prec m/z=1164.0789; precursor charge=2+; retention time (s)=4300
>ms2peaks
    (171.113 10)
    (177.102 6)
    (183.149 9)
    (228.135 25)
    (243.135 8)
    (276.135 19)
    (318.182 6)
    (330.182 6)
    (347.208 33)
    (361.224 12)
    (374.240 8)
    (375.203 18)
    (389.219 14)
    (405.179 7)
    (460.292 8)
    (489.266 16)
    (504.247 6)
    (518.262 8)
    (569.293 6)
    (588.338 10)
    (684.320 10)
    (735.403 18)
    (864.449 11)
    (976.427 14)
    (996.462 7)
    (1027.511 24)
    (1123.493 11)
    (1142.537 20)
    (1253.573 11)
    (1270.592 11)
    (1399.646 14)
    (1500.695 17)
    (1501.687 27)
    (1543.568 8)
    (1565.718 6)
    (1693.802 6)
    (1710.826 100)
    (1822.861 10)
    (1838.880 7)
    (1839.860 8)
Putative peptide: VAGFIEPITEQDYEFVDNIK
Certainty: 99%
Elemental formula: C107H159N23O35
Theoretical neutral mass: 2326.1369 Da
Mass error: +2.7 ppm
Intensity explained: 81%
Backbone bonds with an ion: 15 of 19
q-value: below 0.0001
Protein match: Elongation factor G (fusA, A0A0B7GY56)
Precursor neutral mass: 2326.143 Da
Order not shown by the fragments: V1-A2, P7-I8, N18-K20
Peak annotations:
m/z 374.24: y3
m/z 489.27: y4
m/z 588.34: y5
m/z 735.40: y6
m/z 864.45: y7
m/z 1027.51: y8
m/z 1142.54: y9
m/z 1270.59: y10
m/z 1399.65: y11
m/z 1500.70: y12
m/z 1710.83: y14
m/z 1839.86: y15
m/z 171.11: b2
m/z 228.14: b3
m/z 375.20: b4
m/z 1838.88: b16
m/z 1253.57: y10-NH3
m/z 1693.80: y14-NH3
m/z 1822.86: y15-NH3
m/z 347.21: a4
m/z 243.14: internal-IE
m/z 276.14: internal-AGF
m/z 318.18: internal-GFI
m/z 389.22: internal-AGFI
m/z 569.29: internal-PITEQ
m/z 684.32: internal-PITEQD
m/z 1501.69: y12 M+1

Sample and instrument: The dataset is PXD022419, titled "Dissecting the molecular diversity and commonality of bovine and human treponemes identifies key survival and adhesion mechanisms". Experimental condition: organism: Treponema phagedenis; material: cell pellet. Protein cleavage by trypsin. These spectra were measured on Q Exactive.